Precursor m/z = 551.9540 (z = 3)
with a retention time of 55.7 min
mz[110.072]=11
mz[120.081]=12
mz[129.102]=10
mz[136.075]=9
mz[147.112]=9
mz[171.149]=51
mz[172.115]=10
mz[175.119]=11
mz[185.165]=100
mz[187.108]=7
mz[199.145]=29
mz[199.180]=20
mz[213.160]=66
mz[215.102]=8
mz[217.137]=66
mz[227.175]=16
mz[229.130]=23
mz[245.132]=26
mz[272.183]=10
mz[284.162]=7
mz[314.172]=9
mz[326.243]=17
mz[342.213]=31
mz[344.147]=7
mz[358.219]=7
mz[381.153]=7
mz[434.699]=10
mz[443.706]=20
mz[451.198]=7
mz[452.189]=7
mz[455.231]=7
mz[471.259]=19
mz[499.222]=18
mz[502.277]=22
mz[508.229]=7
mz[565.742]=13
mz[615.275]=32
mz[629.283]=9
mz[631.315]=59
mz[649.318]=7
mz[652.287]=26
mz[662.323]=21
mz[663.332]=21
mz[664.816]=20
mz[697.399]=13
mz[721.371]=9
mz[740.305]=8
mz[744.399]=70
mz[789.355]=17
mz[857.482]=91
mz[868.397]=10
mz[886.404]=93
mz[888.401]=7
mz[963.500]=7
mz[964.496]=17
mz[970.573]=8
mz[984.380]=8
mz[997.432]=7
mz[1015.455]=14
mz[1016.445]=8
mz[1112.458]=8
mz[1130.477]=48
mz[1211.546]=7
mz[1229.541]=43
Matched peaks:
147.112 → y1 +K
652.287 → y5
789.355 → y6 +H
886.404 → y7 +P
443.706 → y7²⁺
1015.455 → y8 +E
508.229 → y8²⁺
1130.477 → y9 +D
565.742 → y9²⁺
1229.541 → y10 +V
615.275 → y10²⁺
664.816 → y11²⁺ +V
213.160 → b2 +VL
326.243 → b3 +L
129.102 → y1-H2O
868.397 → y7-H2O
434.699 → y7-H2O²⁺
997.432 → y8-H2O
499.222 → y8-H2O²⁺
1112.458 → y9-H2O
1211.546 → y10-H2O
185.165 → a2
171.149 → int. VV-CO
187.108 → int. VD-CO
199.145 → int. VV
199.180 → int. LL-CO
215.102 → int. VD
227.175 → int. LL
314.172 → int. VVD
344.147 → int. VDE
740.305 → int. PHTDW[Dioxidation]A
110.072 → imm. H
Peptide candidates:
1. VLLVVDEPHTDW[Dioxidation]AK (85%)
Modifications: dioxidation on W12
Explained intensity: 54%
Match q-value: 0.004
Source protein: Synapsin-2 (Syn2, Q63537)
Protein positions: 116-129
Taxon: Rattus norvegicus
Observed mass: 1652.840 Da
Residues whose order the peaks leave open: V1-L2, T10-A13

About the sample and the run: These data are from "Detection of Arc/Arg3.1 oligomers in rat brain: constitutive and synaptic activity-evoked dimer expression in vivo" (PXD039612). This sample is of Rattus norvegicus origin. Cleaved with trypsin. Fragment spectra were generated by HCD and measured on Orbitrap Exploris 480.